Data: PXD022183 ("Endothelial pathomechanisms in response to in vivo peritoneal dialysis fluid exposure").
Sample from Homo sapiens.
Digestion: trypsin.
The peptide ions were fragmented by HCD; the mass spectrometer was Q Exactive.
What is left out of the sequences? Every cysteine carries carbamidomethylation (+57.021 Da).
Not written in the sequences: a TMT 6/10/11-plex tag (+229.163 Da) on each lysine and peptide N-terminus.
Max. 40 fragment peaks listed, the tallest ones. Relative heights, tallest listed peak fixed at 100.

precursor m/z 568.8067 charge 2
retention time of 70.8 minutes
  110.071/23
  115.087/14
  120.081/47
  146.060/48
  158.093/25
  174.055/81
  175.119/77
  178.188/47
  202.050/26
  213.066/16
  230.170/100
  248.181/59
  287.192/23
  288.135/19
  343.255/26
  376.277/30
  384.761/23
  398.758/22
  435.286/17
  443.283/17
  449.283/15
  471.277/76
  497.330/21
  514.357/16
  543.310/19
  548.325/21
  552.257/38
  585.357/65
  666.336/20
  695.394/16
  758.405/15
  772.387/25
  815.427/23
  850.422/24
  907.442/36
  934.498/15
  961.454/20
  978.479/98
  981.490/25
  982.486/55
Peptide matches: {"GPSPW[Trp->Kynurenin]GFR": 0.90}
Chemical formula: C50[13C]4H78N13[15N]O13; Error: +1.0 ppm; Share of listed intensity explained: 35%; Backbone bonds with an ion: 5 of 7; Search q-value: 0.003; Source protein: PDZ and LIM domain protein 4 (PDLIM4, P50479); Protein's organism: Homo sapiens; Measured neutral mass: 1135.599 Da
Assignments: 175.119: y1 +R; 666.336: y5; 850.422: y7 +PS; 287.192: b1 +G; 471.277: b3 +PS; 758.405: b5 +PW[Trp->Kynurenin]; 815.427: b6 +G; 158.093: y1-NH3; 552.257: y4-NH3; 443.283: a3; 120.081: imm F; 230.170: intact tag